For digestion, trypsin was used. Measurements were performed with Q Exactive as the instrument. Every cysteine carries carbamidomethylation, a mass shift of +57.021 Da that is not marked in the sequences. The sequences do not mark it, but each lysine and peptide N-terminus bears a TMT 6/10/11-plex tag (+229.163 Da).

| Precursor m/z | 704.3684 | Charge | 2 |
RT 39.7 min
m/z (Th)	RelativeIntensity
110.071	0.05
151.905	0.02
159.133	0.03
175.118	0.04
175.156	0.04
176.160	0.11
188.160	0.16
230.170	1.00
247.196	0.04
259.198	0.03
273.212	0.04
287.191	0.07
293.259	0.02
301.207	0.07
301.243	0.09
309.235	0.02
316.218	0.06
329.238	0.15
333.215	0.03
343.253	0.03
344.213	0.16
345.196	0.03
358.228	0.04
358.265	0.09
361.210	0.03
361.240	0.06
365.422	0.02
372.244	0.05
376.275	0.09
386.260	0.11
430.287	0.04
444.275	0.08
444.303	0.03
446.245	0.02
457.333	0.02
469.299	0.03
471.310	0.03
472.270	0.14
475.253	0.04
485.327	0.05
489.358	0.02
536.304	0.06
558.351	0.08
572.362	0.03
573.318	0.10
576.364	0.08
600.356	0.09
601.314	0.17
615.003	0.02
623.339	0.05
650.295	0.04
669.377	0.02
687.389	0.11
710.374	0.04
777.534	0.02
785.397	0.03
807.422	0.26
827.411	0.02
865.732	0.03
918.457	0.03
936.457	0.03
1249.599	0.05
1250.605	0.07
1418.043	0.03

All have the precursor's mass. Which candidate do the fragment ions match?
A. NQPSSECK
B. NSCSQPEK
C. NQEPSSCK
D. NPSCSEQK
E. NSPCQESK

C
Counting the matched b and y ions gives 5 for A, 2 for B, 10 for C, 2 for D and 2 for E.

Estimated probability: 0.99
Explained peaks: 230.17 = tag ion, 316.22 = a1, 344.21 = b1, 358.27 = y1-18, 376.28 = y1, 444.28 = a2, 472.27 = b2, 536.30 = y2, 573.32 = a3, 601.31 = b3, 623.34 = y3, 710.37 = y4, 785.40 = b5, 807.42 = y5, 918.46 = y6-18, 936.46 = y6